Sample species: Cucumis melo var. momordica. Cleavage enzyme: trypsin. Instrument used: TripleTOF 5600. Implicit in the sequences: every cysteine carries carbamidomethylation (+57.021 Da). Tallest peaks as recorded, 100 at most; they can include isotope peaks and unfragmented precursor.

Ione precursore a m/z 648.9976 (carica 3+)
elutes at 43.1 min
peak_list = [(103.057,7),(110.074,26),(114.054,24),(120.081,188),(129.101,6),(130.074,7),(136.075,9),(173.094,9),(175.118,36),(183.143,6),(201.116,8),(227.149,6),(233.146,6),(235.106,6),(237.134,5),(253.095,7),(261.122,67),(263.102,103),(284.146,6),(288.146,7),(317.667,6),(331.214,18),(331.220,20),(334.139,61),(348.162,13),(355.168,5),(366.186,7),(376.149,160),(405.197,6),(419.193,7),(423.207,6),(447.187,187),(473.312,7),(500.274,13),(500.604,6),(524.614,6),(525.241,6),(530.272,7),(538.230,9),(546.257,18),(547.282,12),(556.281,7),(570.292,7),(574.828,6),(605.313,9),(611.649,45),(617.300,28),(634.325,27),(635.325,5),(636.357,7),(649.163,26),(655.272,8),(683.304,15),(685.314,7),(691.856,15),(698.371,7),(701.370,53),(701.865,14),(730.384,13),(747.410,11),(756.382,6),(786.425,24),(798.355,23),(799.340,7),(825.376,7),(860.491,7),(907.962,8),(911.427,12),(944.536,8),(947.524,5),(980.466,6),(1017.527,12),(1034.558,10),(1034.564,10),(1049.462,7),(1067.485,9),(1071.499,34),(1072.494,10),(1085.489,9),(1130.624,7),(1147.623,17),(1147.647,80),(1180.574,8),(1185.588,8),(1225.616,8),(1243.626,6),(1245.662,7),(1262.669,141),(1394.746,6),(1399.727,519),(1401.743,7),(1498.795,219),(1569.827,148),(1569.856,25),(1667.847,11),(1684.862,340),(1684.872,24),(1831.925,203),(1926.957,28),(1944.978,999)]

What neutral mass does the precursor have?
Neutral mass = 3 × (m/z − 1.00728) = 1943.971 Da.

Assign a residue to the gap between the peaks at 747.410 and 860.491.
Subtraction gives 113.081, which matches the residue mass of leucine or isoleucine (L/I) (113.084).

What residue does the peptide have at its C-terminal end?
Arginine [R].

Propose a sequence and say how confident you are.
(ac)-AFDAVHDISSLLSSERR
Estimated probability: 0.99

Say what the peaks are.
110.074 is imm H; 114.054 is b(1); 120.081 is imm F; 175.118 is y(1); 235.106 is FD-CO internal; 237.134 is VH internal; 253.095 is HD internal; 261.122 is b(2); 263.102 is FD internal; 317.667 is y(5)++; 331.220 is y(2); 334.139 is FDA internal; 376.149 is b(3); 419.193 is a(4); 447.187 is b(4); 530.272 is y(4)-NH3; 546.257 is b(5); 617.300 is y(5)-NH3; 634.325 is y(5); 635.325 is y(5) isotope; 691.856 is y(12)-NH3++; 730.384 is y(6)-NH3; 747.410 is y(6); 860.491 is y(7); 907.962 is y(16)-NH3++; 911.427 is b(8); 947.524 is y(8); 1017.527 is y(9)-NH3; 1034.558 is y(9); 1067.485 is b(10)-H2O; 1085.489 is b(10); 1130.624 is y(10)-NH3; 1147.647 is y(10); 1180.574 is b(11)-H2O; 1262.669 is y(11); 1399.727 is y(12); 1498.795 is y(13); 1569.827 is y(14); 1667.847 is y(15)-NH3; 1684.862 is y(15); 1831.925 is y(16); 1944.978 is p

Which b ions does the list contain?
b1, b2, b3, b4, b5, b8 and b10.

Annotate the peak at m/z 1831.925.
Peak at m/z 1831.925, assigned y(16): the last 16 residues (FDAVHDISSLLSSERR), charge 1+.